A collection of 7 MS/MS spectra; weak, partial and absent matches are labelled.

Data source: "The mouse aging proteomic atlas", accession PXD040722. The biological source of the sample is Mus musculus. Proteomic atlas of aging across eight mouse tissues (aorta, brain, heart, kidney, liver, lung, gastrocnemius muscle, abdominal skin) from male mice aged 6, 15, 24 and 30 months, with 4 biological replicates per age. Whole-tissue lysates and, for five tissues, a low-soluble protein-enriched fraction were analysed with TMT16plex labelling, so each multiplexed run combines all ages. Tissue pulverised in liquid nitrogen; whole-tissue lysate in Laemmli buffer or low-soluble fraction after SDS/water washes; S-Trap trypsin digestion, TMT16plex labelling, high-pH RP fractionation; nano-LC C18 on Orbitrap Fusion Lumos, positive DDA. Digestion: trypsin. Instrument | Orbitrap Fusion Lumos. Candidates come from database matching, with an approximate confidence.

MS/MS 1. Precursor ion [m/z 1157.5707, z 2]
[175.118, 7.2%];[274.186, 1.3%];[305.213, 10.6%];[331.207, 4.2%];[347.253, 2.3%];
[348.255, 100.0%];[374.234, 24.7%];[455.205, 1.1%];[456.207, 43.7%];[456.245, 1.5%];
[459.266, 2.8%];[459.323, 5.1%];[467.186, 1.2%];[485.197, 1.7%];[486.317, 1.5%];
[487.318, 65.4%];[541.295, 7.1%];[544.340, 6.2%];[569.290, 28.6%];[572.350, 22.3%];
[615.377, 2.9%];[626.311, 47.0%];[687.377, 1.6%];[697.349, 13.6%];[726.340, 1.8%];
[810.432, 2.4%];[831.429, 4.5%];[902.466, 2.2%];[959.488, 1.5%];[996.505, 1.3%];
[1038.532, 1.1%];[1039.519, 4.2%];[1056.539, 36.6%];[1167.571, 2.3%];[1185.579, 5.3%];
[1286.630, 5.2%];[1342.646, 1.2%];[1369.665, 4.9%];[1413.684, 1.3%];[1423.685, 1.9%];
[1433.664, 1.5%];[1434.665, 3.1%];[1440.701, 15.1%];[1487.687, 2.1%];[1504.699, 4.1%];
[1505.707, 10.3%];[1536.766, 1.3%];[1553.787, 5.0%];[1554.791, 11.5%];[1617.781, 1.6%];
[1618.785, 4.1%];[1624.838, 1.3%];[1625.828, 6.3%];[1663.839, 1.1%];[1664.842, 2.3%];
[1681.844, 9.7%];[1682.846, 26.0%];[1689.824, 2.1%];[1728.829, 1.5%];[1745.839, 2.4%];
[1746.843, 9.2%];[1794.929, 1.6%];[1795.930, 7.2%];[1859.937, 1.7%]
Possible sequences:
* [+304.2071]-C[+47.9847]IGAIAM[+15.9949]TEPGAGSDLQGVR 0.40
Fragment annotation: 175.118 [y1]; 274.186 [y2]; 305.213 [tag ion]; 331.207 [y3]; 456.207 [b1]; 459.266 [y4]; 485.197 [internal PGAGSD]; 541.295 [a2]; 569.290 [b2]; 572.350 [y5]; 626.311 [b3]; 687.377 [y6]; 697.349 [b4]; 810.432 [b5]; 831.429 [y8]; 902.466 [y9]; 959.488 [y10]; 1038.532 [y11-H2O]; 1039.519 [y11-NH3]; 1056.539 [y11]; 1167.571 [y12-H2O]; 1185.579 [y12]; 1286.630 [y13]; 1369.665 [y14-CH4SO]; 1433.664 [y14]; 1440.701 [y15-CH4SO]; 1487.687 [y15-NH3]; 1504.699 [y15]; 1553.787 [y16-CH4SO]; 1617.781 [y16]; 1681.844 [y18-CH4SO]; 1728.829 [y18-NH3]; 1745.839 [y18]; 1794.929 [y19-CH4SO]

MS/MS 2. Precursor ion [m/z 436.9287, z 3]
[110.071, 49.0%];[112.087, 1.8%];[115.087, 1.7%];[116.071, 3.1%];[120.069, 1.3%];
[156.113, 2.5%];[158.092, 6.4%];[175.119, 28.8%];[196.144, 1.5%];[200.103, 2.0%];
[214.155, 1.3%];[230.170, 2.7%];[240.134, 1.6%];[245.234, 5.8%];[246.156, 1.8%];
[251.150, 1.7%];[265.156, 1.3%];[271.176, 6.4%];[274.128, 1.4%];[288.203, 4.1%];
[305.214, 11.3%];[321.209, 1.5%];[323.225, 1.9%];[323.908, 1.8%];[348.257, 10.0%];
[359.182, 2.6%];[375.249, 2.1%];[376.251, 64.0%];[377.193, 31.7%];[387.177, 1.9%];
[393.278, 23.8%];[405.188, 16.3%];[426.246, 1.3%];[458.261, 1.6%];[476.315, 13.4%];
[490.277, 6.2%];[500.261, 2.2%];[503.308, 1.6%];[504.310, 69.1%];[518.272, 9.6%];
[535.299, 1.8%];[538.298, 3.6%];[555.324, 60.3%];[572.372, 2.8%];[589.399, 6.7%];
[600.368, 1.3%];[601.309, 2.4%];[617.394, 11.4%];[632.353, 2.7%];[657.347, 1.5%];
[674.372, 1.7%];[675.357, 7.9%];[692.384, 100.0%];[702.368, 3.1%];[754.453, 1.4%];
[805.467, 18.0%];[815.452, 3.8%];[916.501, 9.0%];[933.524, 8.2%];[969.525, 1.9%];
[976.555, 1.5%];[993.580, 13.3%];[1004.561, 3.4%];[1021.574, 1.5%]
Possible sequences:
* (+304.21)-AQIHN(-17.03)GILR 0.75
Fragment annotation: 110.071 [imm. H]; 112.087 [imm. R-NH3]; 158.092 [y1-NH3]; 175.119 [y1]; 251.150 [internal IH]; 271.176 [y2-NH3]; 288.203 [y2]; 305.214 [tag ion]; 348.257 [a1]; 376.251 [b1]; 405.188 [internal IHN(-17.03)G]; 476.315 [a2]; 504.310 [b2]; 538.298 [y5-NH3]; 555.324 [y5]; 589.399 [a3]; 600.368 [b3-NH3]; 617.394 [b3]; 675.357 [y6-NH3]; 692.384 [y6]; 754.453 [b4]; 805.467 [y7]; 916.501 [y8-NH3]; 933.524 [y8]; 993.580 [a7]; 1021.574 [b7]

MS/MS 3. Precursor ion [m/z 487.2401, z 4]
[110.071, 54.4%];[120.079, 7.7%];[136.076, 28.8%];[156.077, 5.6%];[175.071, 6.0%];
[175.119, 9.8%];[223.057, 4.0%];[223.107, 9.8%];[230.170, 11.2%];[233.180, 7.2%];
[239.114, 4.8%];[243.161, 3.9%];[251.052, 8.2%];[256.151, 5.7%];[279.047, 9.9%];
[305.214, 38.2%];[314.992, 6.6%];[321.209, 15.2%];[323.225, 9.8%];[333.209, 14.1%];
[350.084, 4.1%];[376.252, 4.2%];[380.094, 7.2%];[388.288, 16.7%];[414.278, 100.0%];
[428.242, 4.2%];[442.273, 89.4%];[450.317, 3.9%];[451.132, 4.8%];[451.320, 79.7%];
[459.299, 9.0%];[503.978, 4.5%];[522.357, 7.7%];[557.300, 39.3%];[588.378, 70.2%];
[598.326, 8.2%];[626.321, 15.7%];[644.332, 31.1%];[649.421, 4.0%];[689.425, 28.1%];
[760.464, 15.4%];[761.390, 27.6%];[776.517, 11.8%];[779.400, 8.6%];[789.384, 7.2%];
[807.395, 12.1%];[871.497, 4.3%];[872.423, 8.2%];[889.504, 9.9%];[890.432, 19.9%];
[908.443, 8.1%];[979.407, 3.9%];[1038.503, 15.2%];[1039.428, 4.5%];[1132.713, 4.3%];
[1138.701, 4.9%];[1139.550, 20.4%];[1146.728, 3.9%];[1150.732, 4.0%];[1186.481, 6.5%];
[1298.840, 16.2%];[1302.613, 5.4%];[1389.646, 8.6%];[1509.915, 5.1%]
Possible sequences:
* [+304.2071]-HN[+0.9840]SYTC[+45.9877]EATHK[+304.2071] 0.90
Fragment annotation: 110.071 [imm. H]; 136.076 [imm. Y]; 223.057 [internal TC[+45.9877]-CO]; 239.114 [internal TH]; 251.052 [internal TC[+45.9877]]; 279.047 [internal C[+45.9877]E]; 305.214 [tag ion]; 350.084 [internal C[+45.9877]EA]; 380.094 [internal TC[+45.9877]E]; 414.278 [a1]; 442.273 [b1]; 451.132 [internal TC[+45.9877]EA]; 451.320 [y1]; 557.300 [b2]; 588.378 [y2]; 626.321 [b3-H2O]; 644.332 [b3]; 689.425 [y3]; 760.464 [y4]; 779.400 [a4]; 789.384 [b4-H2O]; 807.395 [b4]; 871.497 [y5-H2O]; 889.504 [y5]; 890.432 [b5-H2O]; 908.443 [b5]; 1038.503 [y6]; 1039.428 [b6-H2O]; 1139.550 [y7]; 1186.481 [b7]; 1302.613 [y8]; 1389.646 [y9]

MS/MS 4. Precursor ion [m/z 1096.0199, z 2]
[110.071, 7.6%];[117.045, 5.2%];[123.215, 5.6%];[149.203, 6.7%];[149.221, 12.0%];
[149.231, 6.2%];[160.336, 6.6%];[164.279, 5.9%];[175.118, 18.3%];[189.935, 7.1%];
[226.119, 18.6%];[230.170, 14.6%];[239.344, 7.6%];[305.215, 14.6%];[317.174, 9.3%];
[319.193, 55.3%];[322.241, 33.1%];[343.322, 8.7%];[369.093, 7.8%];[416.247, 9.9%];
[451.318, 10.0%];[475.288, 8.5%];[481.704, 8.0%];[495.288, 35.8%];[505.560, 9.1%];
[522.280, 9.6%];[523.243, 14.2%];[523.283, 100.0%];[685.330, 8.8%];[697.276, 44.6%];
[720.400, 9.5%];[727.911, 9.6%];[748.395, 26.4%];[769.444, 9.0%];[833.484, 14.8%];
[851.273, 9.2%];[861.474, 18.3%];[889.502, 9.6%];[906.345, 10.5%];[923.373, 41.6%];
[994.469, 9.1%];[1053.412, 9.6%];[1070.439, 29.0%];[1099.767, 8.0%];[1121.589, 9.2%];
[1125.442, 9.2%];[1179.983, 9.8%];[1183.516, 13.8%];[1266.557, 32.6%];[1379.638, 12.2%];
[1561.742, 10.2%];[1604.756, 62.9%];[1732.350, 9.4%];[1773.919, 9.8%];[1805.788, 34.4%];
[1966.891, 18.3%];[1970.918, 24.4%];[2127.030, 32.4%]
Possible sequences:
* [+304.2071]-W[+31.9898]PQIM[+15.9949]IFPEGTC[+45.9877]TNR 0.40
Fragment annotation: 175.118 [y1]; 305.215 [tag ion]; 495.288 [a1]; 523.283 [b1]; 697.276 [y6]; 720.400 [a3]; 748.395 [b3]; 833.484 [a4]; 861.474 [b4]; 906.345 [y8-NH3]; 923.373 [y8]; 1053.412 [y9-NH3]; 1070.439 [y9]; 1121.589 [b6]; 1183.516 [y10]; 1266.557 [y11-CH4SO]; 1379.638 [y12-CH4SO]; 1604.756 [y14-CH4SO]

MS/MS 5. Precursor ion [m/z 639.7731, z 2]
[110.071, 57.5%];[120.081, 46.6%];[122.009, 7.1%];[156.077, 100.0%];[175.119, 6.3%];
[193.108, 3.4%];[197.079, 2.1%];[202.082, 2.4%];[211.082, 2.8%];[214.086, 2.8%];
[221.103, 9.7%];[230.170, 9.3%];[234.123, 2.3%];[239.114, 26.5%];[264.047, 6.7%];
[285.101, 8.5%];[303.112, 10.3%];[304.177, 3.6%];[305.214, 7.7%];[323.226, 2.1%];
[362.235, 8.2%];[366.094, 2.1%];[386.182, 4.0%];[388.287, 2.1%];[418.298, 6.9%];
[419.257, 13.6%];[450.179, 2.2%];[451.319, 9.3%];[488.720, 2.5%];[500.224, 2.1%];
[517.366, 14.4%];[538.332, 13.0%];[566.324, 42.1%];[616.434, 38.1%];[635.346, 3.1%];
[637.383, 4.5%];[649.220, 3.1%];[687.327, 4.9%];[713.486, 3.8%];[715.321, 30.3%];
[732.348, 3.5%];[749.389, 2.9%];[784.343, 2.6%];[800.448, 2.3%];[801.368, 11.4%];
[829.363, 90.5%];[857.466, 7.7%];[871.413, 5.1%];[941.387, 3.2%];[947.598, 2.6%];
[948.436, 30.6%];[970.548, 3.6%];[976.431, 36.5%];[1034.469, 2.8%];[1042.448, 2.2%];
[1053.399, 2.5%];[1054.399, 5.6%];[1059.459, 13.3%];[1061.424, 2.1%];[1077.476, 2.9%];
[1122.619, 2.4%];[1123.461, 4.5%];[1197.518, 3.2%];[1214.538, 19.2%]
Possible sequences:
* [+304.2071]-GGFC[+45.9877]NFM[+15.9949]H 0.90
Fragment annotation: 110.071 [imm. H]; 120.081 [imm. F]; 156.077 [y1]; 239.114 [y2-CH4SO]; 264.047 [internal C[+45.9877]N]; 285.101 [y2-H2O]; 303.112 [y2]; 305.214 [tag ion]; 362.235 [b1]; 386.182 [y3-CH4SO]; 419.257 [b2]; 450.179 [y3]; 500.224 [y4-CH4SO]; 538.332 [a3]; 566.324 [b3]; 649.220 [y5-CH4SO]; 687.327 [a4]; 715.321 [b4]; 801.368 [a5]; 829.363 [b5]; 948.436 [a6]; 976.431 [b6]; 1123.461 [b7]

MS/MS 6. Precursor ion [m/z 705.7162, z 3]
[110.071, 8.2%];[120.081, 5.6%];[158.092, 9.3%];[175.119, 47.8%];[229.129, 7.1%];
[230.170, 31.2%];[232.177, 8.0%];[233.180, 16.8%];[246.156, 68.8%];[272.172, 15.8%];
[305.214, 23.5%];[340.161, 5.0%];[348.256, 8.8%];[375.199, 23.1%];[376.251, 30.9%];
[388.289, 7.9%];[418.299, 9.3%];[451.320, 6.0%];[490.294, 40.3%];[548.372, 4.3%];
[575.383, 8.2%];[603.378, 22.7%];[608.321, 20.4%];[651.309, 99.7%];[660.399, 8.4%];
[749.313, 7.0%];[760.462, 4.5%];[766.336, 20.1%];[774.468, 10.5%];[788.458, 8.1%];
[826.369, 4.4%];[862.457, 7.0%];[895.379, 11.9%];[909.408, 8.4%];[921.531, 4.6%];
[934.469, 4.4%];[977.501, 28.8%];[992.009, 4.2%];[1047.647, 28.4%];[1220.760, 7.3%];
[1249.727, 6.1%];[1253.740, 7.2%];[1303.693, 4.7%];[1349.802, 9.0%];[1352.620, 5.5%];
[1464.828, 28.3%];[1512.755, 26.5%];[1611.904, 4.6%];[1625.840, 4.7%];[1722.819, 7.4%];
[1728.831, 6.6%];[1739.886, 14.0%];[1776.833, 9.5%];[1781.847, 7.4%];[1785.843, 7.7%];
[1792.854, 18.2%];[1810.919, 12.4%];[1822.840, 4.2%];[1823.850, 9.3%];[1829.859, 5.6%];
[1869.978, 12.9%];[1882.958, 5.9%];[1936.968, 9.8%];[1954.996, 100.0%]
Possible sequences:
* (+304.21)-ANIGQK(+304.21)EDFEEAR 0.99
Theoretical neutral mass: 2114.1253 Da | Share of listed intensity explained: 56% | Source protein: Argininosuccinate synthase (Ass1, P16460) | Order not shown by the fragments: none
Fragment annotation: 120.081 [imm. F]; 158.092 [y1-NH3]; 175.119 [y1]; 229.129 [y2-NH3]; 246.156 [y2]; 305.214 [tag ion]; 348.256 [a1]; 375.199 [y3]; 376.251 [b1]; 490.294 [b2]; 575.383 [a3]; 603.378 [b3]; 651.309 [y5]; 660.399 [b4]; 749.313 [y6-NH3]; 760.462 [a5]; 766.336 [y6]; 788.458 [b5]; 862.457 [b10-NH3++]; 895.379 [y7]; 1220.760 [b6]; 1349.802 [b7]; 1464.828 [b8]; 1512.755 [y10]; 1611.904 [b9]; 1625.840 [y11]; 1739.886 [y12]; 1869.978 [b11]

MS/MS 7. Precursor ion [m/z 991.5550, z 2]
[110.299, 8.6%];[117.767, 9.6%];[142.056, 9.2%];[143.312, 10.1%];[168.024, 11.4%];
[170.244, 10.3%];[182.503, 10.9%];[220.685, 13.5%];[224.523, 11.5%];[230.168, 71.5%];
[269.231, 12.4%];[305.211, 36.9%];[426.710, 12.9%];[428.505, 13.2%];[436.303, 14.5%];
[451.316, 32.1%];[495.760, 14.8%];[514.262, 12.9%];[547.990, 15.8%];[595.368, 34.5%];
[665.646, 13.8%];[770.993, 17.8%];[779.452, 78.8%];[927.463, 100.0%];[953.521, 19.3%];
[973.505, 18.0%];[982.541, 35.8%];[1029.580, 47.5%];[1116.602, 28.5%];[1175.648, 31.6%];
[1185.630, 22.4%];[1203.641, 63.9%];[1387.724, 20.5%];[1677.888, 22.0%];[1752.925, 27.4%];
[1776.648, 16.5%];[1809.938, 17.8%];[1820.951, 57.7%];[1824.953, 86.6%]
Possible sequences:
* (+304.21)-M(+31.99)K(+304.21)ESSPSGSK(+304.21) 0.80
Fragment annotation: 305.211 [tag ion]; 451.316 [y1]; 595.368 [y3]; 779.452 [y5]; 953.521 [y7]; 982.541 [p-H2O++]; 1029.580 [b3]; 1116.602 [b4]; 1175.648 [a5]; 1185.630 [b5-H2O]; 1203.641 [b5]; 1387.724 [b7]